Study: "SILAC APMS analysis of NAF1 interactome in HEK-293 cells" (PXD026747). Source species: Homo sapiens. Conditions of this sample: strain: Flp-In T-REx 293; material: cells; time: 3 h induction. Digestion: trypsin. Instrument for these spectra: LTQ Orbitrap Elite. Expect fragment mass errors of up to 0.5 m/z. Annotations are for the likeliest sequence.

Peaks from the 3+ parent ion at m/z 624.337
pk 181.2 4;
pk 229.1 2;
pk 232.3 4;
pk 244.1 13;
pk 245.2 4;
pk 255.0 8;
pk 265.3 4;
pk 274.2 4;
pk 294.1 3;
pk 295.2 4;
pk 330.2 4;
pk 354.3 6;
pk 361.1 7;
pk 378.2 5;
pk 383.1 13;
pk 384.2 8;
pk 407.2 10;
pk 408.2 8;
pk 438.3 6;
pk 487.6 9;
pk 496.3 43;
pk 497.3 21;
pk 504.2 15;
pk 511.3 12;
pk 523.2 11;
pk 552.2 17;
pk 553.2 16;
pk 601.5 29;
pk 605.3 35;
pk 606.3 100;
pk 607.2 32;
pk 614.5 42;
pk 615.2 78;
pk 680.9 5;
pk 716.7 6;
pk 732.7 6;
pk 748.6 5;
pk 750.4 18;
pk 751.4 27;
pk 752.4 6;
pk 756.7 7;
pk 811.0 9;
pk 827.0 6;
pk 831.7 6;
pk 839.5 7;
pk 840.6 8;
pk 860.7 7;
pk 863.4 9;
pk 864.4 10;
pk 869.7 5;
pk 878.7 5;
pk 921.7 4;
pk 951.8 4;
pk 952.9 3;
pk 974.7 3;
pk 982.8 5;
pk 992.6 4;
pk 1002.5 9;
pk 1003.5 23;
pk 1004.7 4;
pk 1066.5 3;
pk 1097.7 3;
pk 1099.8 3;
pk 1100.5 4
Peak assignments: 181.2 = y1, 294.1 = y2, 748.6 = y5, 974.7 = y7, 552.2 = y8++, 878.7 = y13++, 750.4 = b6-H2O
ID: DFWDGFEIIC[Carbamidomethyl]K[Label:2H(4)]R[Label:13C(6)]LR[Label:13C(6)], probability 55%
Precursor neutral mass: 1869.989 Da